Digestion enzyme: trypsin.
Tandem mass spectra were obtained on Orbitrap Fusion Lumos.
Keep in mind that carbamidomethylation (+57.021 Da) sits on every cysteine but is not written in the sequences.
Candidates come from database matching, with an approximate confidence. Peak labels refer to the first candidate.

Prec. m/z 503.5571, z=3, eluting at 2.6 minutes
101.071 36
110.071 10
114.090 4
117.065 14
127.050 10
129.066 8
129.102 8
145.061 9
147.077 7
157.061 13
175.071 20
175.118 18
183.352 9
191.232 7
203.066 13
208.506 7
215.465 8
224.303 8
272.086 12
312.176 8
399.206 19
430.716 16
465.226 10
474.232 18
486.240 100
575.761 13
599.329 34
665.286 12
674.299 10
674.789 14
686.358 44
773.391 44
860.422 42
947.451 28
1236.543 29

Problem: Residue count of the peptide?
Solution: It contains 15 residues.

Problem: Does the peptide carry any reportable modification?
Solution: No reportable modification.

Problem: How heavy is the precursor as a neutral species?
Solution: Result 1507.649 Da; calc: (m/z − 1.00728) × 3.

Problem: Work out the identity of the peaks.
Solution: 175.118 y1 +R | 312.176 y2 +H | 399.206 y3 +S | 486.240 y4 +S | 599.329 y5 +L | 686.358 y6 +S | 773.391 y7 +S | 860.422 y8 +S | 430.716 y8^2+ | 947.451 y9 +S | 474.232 y9^2+ | 1236.543 y12 +SSD | 145.061 b2 +GS | 465.226 y9-H2O^2+ | 674.299 y13-NH3^2+ | 127.050 b2-H2O | 117.065 a2 | 147.077 int(SS-CO) | 157.061 int(SS-H2O) | 175.071 int(SS) | 203.066 int(SD) | 101.071 imm(Q) | 110.071 imm(H)

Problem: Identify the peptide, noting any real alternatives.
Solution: GSQSSDSSSSLSSHR (confidence 99%)

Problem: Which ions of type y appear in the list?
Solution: y1, y2, y3, y4, y5, y6, y7, y8, y9 and y12.

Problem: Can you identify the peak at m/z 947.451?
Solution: m/z 947.451 is assigned as y9, that is, the last 9 residues (SSSSLSSHR), charge 1+.

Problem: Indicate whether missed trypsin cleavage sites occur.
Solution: None present.